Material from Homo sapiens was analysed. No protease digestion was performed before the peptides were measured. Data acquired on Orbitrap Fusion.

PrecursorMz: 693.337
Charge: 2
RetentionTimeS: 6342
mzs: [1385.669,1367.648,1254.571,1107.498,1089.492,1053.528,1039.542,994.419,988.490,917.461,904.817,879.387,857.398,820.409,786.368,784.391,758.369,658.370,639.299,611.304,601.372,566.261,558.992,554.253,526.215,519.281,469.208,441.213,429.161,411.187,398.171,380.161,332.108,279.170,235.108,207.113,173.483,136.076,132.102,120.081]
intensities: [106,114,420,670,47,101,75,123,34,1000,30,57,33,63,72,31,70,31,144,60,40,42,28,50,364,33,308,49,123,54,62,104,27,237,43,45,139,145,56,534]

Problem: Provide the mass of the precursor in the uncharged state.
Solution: A neutral mass of 1384.659 Da follows from (m/z − 1.00728) × 2.

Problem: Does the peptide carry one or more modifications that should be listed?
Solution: Modifications to report: none.

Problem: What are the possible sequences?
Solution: {"FSYAPPSEDLFL": 0.99}

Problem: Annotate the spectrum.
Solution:
  917.461 y8
  1107.498 b10
  120.081 immonium F
  1254.571 b11
  526.215 int. PPSED
  469.208 b4
  279.170 y2
  136.076 immonium Y
  639.299 int. PPSEDL
  429.161 int. PSED
  994.419 b9
  1385.669 p
  380.161 b3-H2O
  820.409 y7
  398.171 b3
  879.387 b8
  132.102 y1
  411.187 int. PPSE
  441.213 a4
  1089.492 b10-H2O
  207.113 a2
  235.108 b2
  566.261 b5
  988.490 y9
  332.108 int. SED